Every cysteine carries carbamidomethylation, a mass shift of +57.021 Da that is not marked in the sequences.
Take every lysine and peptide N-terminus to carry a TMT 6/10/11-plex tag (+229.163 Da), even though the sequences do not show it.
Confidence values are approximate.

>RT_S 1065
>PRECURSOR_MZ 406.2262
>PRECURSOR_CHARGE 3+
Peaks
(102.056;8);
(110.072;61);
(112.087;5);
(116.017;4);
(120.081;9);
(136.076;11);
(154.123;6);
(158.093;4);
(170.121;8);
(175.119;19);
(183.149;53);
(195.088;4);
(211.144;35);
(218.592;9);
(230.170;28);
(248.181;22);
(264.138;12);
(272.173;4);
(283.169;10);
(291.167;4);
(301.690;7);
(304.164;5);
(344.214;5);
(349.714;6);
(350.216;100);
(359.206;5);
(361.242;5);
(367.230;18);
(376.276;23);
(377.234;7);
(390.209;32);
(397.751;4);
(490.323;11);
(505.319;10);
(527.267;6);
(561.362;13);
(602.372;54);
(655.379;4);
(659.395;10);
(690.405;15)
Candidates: {"FIAEHGASR": "99%"}
PTMs: only the fixed ones; Calculated monoisotopic mass: 1215.6563 Da; Error: +0.4 ppm; Matched intensity: 35%; Backbone bonds with an ion: 6 of 8; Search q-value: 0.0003; Taxon: Rattus norvegicus; Residues the ladder does not order: G6-S8
Peak identities:
mz,ion
175.12,y1 +R
390.21,y4 +GAS
527.27,y5 +H
264.14,y5 2+
377.23,b1 +F
490.32,b2 +I
561.36,b3 +A
690.41,b4 +E
158.09,y1-NH3
102.06,imm E
110.07,imm H
112.09,imm R-NH3
120.08,imm F
230.17,intact tag

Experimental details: Source organism: Rattus norvegicus. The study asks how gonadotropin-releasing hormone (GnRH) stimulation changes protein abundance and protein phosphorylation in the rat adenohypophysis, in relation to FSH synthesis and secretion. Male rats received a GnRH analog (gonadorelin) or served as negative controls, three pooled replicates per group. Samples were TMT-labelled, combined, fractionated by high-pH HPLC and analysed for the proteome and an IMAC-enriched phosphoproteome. Experimental condition: material: adenohypophysis; multiplexed conditions: negative control and GnRH (gonadorelin) treated. Cleavage enzyme: trypsin. Instrument: Q Exactive HF, HCD.